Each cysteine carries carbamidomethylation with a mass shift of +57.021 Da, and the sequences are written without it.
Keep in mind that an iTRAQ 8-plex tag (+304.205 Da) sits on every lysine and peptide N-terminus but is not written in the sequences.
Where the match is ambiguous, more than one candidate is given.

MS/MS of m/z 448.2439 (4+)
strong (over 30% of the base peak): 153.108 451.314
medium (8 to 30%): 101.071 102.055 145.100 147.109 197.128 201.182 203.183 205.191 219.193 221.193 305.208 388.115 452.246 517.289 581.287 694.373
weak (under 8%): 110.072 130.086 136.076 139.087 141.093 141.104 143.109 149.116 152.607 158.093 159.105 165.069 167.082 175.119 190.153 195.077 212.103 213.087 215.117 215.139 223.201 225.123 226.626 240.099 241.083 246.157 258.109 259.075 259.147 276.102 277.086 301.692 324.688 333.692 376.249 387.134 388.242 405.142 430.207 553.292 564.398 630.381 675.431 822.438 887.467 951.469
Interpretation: M(+15.99)EIQEM(+15.99)QLK - 50%; M(+15.99)ELQEM(+15.99)QLK - 50%
Interpreted peaks, taking the likeliest candidate: immonium Q = 101.071, immonium E = 102.055, cleaved tag = 305.208, int. QEM(+15.99)-H2O = 387.134, int. QEM(+15.99) = 405.142, y1 = 451.314, b1 = 452.246, b2-CH4SO = 517.289, a2 = 553.292, y2 = 564.398, b2 = 581.287, y3-NH3 = 675.431, b3 = 694.373, b5-CH4SO = 887.467, b5 = 951.469

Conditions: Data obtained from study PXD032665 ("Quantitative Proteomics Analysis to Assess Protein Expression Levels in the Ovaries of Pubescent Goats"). This one is from Capra hircus. The sample: strain: Anhui white goat; material: ovary; itraq mix: prepubertal and pubertal ovaries. Proteolysis was carried out with trypsin. Tandem mass spectra were obtained on Q Exactive HF.